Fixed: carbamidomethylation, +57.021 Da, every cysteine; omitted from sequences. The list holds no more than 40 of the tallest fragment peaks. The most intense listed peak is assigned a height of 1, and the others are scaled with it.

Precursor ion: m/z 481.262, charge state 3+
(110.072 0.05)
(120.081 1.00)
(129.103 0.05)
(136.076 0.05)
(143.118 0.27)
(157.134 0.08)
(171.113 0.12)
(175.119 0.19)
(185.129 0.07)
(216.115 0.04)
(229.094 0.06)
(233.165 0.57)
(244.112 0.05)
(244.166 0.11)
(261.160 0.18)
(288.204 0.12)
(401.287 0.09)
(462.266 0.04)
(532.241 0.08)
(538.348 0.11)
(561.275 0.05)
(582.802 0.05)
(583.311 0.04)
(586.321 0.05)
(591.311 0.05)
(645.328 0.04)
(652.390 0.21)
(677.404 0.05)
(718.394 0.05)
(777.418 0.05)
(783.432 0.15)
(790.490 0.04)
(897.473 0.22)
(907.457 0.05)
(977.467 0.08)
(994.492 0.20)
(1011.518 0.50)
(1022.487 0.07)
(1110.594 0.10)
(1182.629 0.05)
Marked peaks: 110.072: immonium H; 120.081: immonium F; 143.118: int. AV-28; 157.134: int. LA-28; 171.113: int. AV; 175.119: y1; 185.129: int. LA; 229.094: int. NN; 233.165: a2; 261.160: b2; 288.204: y2; 401.287: y3; 538.348: y4; 582.802: y10-17^2; 591.311: y10^2; 652.390: y5; 783.432: y6; 897.473: y7; 994.492: y8-17; 1011.518: y8; 1110.594: y9
Likeliest peptide: FLAVNNMNHILR - high, 99%
Modified residues: none; Elemental formula: C64H104N20O16S; Monoisotopic mass: 1440.7660 Da; Matched intensity: 81%; Bonds covered: 10 of 11; Measured neutral mass: 1440.764 Da

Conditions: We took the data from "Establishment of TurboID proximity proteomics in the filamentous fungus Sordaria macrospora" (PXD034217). The sample analysed here came from Sordaria macrospora. The protein sample was treated with trypsin for digestion. The mass spectrometer used for acquisition was Q Exactive HF. Charge deconvolution was applied to those fragments whose charge was readable.